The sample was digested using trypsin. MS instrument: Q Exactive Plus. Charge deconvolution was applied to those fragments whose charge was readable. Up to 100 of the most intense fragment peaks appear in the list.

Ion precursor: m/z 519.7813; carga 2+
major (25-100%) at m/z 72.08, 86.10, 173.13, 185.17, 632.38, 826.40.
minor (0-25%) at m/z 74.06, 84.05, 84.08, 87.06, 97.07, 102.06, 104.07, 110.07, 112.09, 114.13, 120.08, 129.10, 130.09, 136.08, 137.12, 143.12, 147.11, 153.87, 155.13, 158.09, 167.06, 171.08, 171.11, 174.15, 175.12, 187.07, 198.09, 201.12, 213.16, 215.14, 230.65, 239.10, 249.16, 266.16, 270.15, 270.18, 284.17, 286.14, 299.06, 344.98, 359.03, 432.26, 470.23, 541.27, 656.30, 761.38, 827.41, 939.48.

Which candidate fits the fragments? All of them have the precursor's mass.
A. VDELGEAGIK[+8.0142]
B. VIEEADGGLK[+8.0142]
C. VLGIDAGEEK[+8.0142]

Choice C, VLGIDAGEEK[+8.0142]. The number of matched b and y ions is 2 for A, 4 for B and 9 for C.

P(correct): 0.99
Identified fragments: {"72.08": "imm. V", "84.05": "imm. E-H2O", "86.10": "imm. L/I", "102.06": "imm. E", "137.12": "y1-H2O", "143.12": "LG-CO internal", "155.13": "y1", "171.11": "LG internal", "185.17": "a2", "187.07": "DA internal", "213.16": "b2", "266.16": "y2-H2O", "270.18": "b3", "284.17": "y2", "286.14": "GID internal", "470.23": "y4", "541.27": "y5", "656.30": "y6", "826.40": "y8", "939.48": "y9"}